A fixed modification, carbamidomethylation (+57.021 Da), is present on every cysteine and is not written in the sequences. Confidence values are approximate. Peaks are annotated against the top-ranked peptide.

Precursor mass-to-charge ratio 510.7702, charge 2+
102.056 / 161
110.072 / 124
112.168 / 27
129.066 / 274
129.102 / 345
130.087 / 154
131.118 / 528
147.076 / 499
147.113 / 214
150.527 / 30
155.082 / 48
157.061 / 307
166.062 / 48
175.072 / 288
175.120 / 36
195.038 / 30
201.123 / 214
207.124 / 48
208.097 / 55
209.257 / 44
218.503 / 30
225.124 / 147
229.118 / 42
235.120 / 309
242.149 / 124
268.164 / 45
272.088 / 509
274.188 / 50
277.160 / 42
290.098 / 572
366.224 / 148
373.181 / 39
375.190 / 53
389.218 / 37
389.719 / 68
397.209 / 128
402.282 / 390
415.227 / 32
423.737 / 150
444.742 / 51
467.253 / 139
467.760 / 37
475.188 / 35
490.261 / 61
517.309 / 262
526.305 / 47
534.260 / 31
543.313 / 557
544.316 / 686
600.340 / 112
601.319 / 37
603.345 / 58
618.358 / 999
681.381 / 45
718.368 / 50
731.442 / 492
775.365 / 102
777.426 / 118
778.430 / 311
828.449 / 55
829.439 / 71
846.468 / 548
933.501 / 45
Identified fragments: 618.358: y5; 290.098: b3; 846.468: y7; 272.088: b3-H2O; 147.076: a2; 731.442: y6; 402.282: y3; 129.102: y1-H2O; 157.061: b2-H2O; 175.072: b2; 517.309: y4; 201.123: internal DL-CO; 147.113: y1; 130.087: y1-NH3; 423.737: y7²⁺; 366.224: y6²⁺; 467.253: y8²⁺; 775.365: b7; 829.439: y7-NH3; 828.449: y7-H2O; 933.501: y8; 229.118: internal DL; 373.181: internal TDR; 415.227: y7-NH3²⁺
Proposed sequence: SSDLTDRVK (confidence 99%)
Modifications: none | Formula: C41H73N13O17 | Precursor mass error: +1.1 ppm | Share of listed intensity explained: 58% | Cleavages seen: 8 of 8 | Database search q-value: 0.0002 | Protein: Aquaporin-1 (AQP1, P29972) | Position in protein: 235-243 | Taxon: Homo sapiens | Measured neutral mass: 1019.526 Da

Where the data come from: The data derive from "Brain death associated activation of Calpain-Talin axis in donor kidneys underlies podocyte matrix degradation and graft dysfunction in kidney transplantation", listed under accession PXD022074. In terms of species, the sample is from Homo sapiens. Experimental condition: run type: fraction series; material: kidney cortex biopsy, pooled; fraction: gel slice 17. Protein digestion was performed with trypsin. MS/MS acquired on Q Exactive HF.